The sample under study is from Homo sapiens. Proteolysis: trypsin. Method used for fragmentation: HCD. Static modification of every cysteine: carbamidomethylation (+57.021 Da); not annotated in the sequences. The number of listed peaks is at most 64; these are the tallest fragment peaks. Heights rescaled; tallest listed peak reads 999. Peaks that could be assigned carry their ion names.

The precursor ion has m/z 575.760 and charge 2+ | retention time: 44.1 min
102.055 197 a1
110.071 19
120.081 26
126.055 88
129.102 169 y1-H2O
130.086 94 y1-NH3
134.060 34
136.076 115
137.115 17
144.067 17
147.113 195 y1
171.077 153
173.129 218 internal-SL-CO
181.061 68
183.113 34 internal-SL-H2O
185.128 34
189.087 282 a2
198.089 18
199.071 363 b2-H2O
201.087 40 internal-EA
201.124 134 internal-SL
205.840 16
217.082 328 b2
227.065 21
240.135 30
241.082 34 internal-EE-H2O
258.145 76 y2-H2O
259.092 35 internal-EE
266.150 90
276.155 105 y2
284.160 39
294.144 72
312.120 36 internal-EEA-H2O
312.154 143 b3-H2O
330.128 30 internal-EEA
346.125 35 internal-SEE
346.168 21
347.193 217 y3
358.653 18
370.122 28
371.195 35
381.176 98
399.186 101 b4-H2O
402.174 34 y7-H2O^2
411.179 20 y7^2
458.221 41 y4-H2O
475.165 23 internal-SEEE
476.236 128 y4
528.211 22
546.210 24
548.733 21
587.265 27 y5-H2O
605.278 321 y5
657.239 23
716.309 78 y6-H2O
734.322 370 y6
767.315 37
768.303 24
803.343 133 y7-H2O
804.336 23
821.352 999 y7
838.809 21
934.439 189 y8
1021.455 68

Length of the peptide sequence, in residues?
A total of 10 residues.

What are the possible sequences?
{"ESLSEEEAQ(deam)K": "almost certain, 99%"}